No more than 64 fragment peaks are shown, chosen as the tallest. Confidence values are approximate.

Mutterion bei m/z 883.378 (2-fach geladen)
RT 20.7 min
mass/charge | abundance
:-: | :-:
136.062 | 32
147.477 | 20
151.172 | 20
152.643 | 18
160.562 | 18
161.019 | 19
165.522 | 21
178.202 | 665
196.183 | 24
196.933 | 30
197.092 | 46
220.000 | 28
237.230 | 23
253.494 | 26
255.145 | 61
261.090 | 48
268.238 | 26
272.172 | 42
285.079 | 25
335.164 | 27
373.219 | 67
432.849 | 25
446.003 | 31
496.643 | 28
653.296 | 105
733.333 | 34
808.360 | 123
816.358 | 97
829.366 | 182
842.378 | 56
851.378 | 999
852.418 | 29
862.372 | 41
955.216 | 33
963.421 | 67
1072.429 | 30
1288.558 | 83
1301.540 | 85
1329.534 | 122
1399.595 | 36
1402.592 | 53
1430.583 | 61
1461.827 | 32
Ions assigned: 272.172 [y2+], 373.219 [y3+], 733.333 [y6+], 862.372 [y7+], 963.421 [y8+], 653.296 [y11++], 261.090 [b2+], 255.145 [y2-NH3+], 1288.558 [y11-NH3+], 197.092 [b2-CH4SO+], 1329.534 [b12-CH4SO+], 1430.583 [b13-CH4SO+], 851.378 [p-CH4SO++]
Ranking:
1) [Acetyl]-AM[Oxidation]AEGERTEC[Carbamidomethyl]AETPR, probability 99%
Modifications: acetylation on the N-terminus, oxidation on M2 and carbamidomethylation on C10 | Molecular formula: C68H112N22O29S2 | Explained intensity: 49% | Bond coverage: 7 of 14 | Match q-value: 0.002 | Taxon: Mus musculus | Precursor neutral mass: 1764.741 Da

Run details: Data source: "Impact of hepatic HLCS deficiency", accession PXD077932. In terms of species, the sample is from Mus musculus. Protein digestion was performed with trypsin. Tandem mass spectra were obtained on Orbitrap Fusion Lumos by means of HCD fragmentation.